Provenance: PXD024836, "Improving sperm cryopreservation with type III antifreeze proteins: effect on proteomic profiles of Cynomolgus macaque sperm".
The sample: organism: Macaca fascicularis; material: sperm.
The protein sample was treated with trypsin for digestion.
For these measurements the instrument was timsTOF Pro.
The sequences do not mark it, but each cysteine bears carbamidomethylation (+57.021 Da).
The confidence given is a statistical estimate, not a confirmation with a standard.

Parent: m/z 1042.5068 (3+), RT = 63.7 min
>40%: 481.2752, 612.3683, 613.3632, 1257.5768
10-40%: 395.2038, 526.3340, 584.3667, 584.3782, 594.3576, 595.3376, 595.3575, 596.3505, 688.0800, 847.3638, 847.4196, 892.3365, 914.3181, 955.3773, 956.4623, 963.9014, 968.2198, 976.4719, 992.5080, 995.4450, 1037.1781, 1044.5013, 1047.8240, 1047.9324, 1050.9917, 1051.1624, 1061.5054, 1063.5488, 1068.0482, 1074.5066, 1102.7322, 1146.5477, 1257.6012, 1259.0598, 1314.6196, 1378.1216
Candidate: unknown
Precursor neutral mass: 3124.499 Da